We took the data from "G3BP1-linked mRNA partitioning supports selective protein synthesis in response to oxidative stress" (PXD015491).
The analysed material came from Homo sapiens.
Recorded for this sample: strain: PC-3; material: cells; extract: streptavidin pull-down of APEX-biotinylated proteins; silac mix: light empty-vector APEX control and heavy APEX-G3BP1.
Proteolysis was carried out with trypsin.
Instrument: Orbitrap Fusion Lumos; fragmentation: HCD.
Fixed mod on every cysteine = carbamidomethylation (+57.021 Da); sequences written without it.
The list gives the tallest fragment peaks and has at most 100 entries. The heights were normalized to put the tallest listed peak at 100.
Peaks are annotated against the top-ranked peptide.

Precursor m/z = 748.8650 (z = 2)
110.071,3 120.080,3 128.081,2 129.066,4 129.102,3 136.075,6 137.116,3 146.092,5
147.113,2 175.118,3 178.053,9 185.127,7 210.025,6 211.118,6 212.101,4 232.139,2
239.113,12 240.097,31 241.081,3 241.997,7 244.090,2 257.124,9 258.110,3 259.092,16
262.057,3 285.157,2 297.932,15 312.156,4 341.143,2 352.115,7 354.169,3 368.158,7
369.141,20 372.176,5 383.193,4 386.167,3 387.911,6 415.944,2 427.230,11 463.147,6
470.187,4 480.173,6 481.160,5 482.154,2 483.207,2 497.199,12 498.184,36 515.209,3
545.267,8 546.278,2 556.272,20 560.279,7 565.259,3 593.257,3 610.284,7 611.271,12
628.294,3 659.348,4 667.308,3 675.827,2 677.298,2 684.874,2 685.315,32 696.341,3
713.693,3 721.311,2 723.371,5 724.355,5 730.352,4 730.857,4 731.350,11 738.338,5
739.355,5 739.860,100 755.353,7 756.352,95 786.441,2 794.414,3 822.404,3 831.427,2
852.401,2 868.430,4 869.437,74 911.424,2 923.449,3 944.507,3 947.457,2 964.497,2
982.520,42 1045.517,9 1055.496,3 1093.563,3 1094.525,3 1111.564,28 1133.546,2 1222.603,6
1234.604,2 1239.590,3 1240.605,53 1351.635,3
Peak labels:
ion	m/z
y1 +R(+10.01)	185.13
y3 +NQ	427.23
y4 +E	556.27
y5 +E	685.32
y6 +A	756.35
y7 +L	869.44
y8 +L	982.52
y9 +E	1111.56
y10 +E	1240.61
b2 +QQ	257.12
b3 +E	386.17
b4 +E	515.21
b5 +L	628.29
y5-H2O	667.31
y6-H2O	738.34
y7-NH3	852.40
y10-H2O	1222.60
y11-NH3	1351.64
y11-H2O^2+	675.83
b2-H2O	239.11
b2-NH3	240.10
b3-H2O	368.16
b3-NH3	369.14
b4-H2O	497.20
b4-NH3	498.18
b5-H2O	610.28
b5-NH3	611.27
b6-H2O	723.37
b6-NH3	724.36
b8-H2O	923.45
p-H2O^2+	739.86
int(EE-H2O)	241.08
int(QE)	258.11
int(EE)	259.09
int(EEL-H2O)	354.17
int(EEL)	372.18
Proposed sequence: QQEELLAEENQR(+10.01) - 0.99
Precursor error: +0.8 ppm | Explained intensity: 73% | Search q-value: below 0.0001 | Protein match: Plectin (PLEC, Q15149) | Location: 2719-2730 | Organism: Homo sapiens | Neutral mass: 1495.715 Da